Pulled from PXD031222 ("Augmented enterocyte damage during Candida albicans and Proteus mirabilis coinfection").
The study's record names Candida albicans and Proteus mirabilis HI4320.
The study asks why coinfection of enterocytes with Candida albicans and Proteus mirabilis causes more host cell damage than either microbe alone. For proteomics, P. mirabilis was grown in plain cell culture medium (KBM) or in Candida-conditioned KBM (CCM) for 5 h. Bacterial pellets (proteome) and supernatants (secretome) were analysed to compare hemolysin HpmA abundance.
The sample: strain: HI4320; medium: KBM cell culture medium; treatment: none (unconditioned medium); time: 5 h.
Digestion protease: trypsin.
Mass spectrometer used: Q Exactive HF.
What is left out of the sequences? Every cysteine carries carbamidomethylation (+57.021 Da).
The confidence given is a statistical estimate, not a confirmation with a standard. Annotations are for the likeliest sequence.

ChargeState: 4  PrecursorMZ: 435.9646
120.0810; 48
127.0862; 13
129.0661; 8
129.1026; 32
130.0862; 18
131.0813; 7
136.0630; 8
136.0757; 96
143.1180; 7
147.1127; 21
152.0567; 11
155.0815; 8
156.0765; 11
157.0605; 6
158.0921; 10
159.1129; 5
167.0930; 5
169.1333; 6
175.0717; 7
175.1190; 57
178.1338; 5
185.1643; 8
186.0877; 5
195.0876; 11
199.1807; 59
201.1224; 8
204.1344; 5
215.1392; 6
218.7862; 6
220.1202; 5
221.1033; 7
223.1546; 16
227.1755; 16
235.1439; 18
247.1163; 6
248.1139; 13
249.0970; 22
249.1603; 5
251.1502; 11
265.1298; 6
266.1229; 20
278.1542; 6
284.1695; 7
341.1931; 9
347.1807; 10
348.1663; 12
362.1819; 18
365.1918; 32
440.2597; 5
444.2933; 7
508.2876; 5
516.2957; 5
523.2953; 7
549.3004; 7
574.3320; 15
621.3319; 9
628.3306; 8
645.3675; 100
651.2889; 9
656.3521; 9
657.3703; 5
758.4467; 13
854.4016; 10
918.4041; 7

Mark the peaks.
147.1127  y1 +K
284.1695  y2 +H
341.1931  y3 +G
440.2597  y4 +V
918.4041  y8
266.1229  b2 +QH
365.1918  b3 +V
651.2889  b11++
129.1026  y1-H2O
130.0862  y1-NH3
523.2953  y5-CH4SO
854.4016  y8-CH4SO
248.1139  b2-H2O
249.0970  b2-NH3
347.1807  b3-H2O
348.1663  b3-NH3
136.0757  imm(Y)

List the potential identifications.
#1 QHVPVYVSDEM(+15.99)VGHK	almost certain, 99%

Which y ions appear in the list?
y1, y2, y3, y4 and y8.